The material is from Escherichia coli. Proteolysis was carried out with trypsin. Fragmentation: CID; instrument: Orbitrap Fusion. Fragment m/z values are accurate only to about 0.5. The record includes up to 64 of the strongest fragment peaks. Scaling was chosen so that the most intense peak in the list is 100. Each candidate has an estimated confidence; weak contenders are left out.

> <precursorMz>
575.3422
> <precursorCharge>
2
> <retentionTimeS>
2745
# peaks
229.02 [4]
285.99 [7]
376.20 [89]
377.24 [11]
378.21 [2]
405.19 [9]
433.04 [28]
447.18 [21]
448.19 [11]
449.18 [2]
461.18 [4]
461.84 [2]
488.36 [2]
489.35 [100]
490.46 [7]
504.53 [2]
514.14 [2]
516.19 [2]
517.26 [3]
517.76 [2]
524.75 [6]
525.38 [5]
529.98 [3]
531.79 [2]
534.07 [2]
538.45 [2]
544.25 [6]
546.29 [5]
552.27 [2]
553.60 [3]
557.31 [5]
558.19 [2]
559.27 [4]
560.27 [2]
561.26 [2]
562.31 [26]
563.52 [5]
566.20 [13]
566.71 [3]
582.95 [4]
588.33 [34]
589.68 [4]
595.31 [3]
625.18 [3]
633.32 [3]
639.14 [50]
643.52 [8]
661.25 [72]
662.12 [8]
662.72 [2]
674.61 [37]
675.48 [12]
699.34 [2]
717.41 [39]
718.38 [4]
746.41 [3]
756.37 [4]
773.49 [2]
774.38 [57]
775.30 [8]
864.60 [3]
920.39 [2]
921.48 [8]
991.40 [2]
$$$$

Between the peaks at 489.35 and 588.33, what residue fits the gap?
A gap of 98.98 fits valine (V), residue mass 99.07.

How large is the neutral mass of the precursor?
The calculation (m/z − 1.00728) × 2 returns 1148.670 Da.

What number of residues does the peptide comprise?
It contains 8 residues.

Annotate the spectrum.
mz,ion
229.02,b2
285.99,b3
376.20,y1
377.24,y1 isotope
405.19,a4
433.04,b4 or y5(2+)
461.18,y6(2+)
489.35,y2
490.46,y2 isotope
544.25,b5-H2O
562.31,b5
566.20,prec-H2O(2+)
588.33,y3
661.25,b6
662.12,b6 isotope
699.34,y4-H2O
717.41,y4
718.38,y4 isotope
756.37,b7-H2O
774.38,b7
775.30,b7 isotope
864.60,y5
921.48,y6

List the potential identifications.
DLGFEVIK[+229.1629]
Confidence: near certain, 99%

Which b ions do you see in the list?
b2, b3, b5, b6 and b7.

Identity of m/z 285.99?
The annotation at m/z 285.99 is b3, which stands for the first 3 residues (DLG), charge 1+.

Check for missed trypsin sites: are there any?
No.

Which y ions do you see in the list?
y1, y2, y3, y4, y5 and y6.